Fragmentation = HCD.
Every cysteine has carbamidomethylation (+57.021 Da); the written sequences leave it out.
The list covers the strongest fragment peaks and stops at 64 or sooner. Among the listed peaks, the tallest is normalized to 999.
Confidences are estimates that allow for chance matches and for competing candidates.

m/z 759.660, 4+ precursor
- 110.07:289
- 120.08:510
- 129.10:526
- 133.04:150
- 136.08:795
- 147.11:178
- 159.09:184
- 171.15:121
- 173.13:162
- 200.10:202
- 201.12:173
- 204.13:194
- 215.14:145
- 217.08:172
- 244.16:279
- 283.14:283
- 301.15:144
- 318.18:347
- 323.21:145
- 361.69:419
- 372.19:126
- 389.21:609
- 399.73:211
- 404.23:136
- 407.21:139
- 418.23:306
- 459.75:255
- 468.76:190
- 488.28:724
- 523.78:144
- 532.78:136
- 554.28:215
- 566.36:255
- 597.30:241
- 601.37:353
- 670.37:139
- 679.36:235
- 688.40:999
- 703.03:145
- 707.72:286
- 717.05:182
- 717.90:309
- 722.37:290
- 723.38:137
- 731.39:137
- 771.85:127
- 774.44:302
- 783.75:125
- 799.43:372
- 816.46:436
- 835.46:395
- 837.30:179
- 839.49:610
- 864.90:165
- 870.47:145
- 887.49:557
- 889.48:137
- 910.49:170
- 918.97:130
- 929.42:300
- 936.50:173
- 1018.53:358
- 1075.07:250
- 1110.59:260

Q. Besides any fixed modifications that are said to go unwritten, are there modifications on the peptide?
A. Yes, acetylation on the N-terminus.

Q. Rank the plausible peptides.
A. {"(+42.01)-AHRFPALTQEQKKELSEIAQSIVANGK": "almost certain"}

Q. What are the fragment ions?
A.
mz,ion
110.07,immonium H
120.08,immonium F
129.10,y1-H2O+
147.11,y1+
173.13,internal LS-CO
200.10,internal AQ
201.12,internal LS
204.13,y2+
215.14,internal LT
217.08,internal SE
301.15,y3-NH3+
318.18,y3+
361.69,b6++
372.19,y4-NH3+
389.21,y4+
399.73,y8-H2O++
407.21,b3+
418.23,b7++
459.75,b8-H2O++
468.76,b8++
488.28,y5+
523.78,b9-H2O++
532.78,b9++
554.28,b4+
597.30,b10++
601.37,y6+
679.36,b17+++
688.40,y7+
717.05,b18+++
722.37,b6+
731.39,y26++++
799.43,y8-NH3+
816.46,y8+
835.46,b7+
870.47,y9-NH3+
887.49,y9+
910.49,b15++
936.50,b8+
1018.53,b17++
1075.07,b18++
1110.59,b19++